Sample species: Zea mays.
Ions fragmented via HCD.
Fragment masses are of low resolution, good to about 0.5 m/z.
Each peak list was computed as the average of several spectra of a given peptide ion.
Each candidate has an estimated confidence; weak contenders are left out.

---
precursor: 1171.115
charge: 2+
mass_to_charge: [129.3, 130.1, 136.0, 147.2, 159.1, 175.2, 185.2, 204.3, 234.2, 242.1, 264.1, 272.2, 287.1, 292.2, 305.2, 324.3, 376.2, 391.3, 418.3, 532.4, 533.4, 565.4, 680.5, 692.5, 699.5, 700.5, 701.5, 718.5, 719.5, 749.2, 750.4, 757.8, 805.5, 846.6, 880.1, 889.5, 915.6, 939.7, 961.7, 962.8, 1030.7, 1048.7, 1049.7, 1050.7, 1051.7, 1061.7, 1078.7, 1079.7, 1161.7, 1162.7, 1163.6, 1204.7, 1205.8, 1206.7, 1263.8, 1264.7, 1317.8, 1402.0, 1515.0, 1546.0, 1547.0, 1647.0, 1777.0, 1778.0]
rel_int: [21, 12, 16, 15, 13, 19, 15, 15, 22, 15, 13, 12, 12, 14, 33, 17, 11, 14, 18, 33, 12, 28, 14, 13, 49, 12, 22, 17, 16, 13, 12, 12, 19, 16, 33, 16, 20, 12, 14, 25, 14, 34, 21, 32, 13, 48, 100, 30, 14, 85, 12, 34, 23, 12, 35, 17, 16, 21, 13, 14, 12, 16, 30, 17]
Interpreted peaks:
147.2: y1
234.2: y2
264.1: a2
292.2: b2
305.2: y3
391.3: b3
418.3: y4
565.4: y5
680.5: y6
701.5: b6-H2O
719.5: b6
915.6: b8
1050.7: a9
1061.7: b9-NH3
1078.7: b9
1079.7: b9 iso1
1263.8: y11
1264.7: y11 iso1
1515.0: b13
1777.0: b15
1778.0: b15 iso1
Proposed sequence: QYVATRPVYPPELFDFIASK
Match confidence: 0.98
Alternative assignments: -
Mods: none
Calculated monoisotopic mass: 2340.2154 Da
Intensity explained: 40%
Backbone bonds with an ion: 12 of 19
Stretches of unproven order: Q1-Y2, A4-R6, P7-V8, P10-L13